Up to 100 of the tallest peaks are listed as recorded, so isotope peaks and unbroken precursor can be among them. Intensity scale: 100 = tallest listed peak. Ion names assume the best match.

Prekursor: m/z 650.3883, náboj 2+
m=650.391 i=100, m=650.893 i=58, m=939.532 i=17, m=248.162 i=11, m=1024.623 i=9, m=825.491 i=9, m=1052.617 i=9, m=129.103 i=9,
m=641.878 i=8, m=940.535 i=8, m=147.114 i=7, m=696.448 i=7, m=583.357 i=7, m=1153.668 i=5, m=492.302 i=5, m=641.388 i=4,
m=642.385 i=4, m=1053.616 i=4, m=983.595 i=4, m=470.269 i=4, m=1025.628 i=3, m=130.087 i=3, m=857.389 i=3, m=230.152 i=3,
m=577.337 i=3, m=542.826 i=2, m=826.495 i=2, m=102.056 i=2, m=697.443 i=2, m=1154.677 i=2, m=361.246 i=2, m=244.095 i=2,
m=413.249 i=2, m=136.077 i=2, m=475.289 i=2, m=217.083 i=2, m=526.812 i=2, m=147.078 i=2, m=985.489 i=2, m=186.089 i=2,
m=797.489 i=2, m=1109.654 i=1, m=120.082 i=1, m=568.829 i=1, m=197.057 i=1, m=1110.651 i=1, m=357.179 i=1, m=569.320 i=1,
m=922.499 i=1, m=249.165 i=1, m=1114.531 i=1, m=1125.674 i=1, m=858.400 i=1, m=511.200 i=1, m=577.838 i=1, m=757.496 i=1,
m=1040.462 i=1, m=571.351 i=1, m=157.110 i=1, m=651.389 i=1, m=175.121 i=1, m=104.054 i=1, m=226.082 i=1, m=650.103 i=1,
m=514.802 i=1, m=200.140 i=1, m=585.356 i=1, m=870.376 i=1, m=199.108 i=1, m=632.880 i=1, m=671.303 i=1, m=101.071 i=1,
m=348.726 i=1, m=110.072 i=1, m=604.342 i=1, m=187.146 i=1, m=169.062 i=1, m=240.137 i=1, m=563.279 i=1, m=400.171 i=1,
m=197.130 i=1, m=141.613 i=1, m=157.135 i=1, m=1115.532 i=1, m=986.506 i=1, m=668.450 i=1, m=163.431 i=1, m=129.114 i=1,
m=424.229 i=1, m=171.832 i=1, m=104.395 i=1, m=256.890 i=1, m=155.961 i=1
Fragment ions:
147.114,y1 +K
248.162,y2 +T
361.246,y3 +I
475.289,y4 +N
470.269,b4
583.357,b5 +I
696.448,b6 +I
348.726,b6++
825.491,b7 +E
413.249,b7++
939.532,b8 +N
1052.617,b9 +I
526.812,b9++
1153.668,b10 +T
577.337,b10++
129.103,y1-H2O
130.087,y1-NH3
230.152,y2-H2O
922.499,b8-NH3
568.829,b10-NH3++
129.114,a1
668.450,a6
797.489,a7
1024.623,a9
1125.674,a10
641.388,precursor-H2O++
641.878,precursor-NH3++
650.391,precursor++
226.082,int EN-H2O
244.095,int EN
357.179,int IEN
102.056,immonium E
249.165,y2 13C
577.838,b10++ 13C
642.385,precursor-NH3++ 13C
650.893,precursor++ 13C
651.389,precursor++ 13C2
826.495,b7 13C
940.535,b8 13C
1025.628,a9 13C
1053.616,b9 13C
1154.677,b10 13C
Best match: RALEIIENITK [firm]
PTMs: none; Calculated monoisotopic mass: 1298.7558 Da; Bond coverage: 7 of 10; Protein match: Polyribonucleotide nucleotidyltransferase (pnp, A0A1M6B5I4); Order not shown by the fragments: R1-E4

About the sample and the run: Sampled organism(s): Desulfofundulus sp. TPOSR. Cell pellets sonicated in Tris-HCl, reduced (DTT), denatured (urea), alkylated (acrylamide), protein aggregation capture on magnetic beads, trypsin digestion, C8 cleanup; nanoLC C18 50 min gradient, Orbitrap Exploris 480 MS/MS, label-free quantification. Sample conditions: strain: TPOSR (DSM 110707); genome: GCF_011393055.1; material: cells; treatment: methanol (20 mM) as electron donor; time: mid-exponential phase. Enzymatic digestion was performed using trypsin. Tandem mass spectra were obtained on Orbitrap Exploris 480 by means of HCD fragmentation.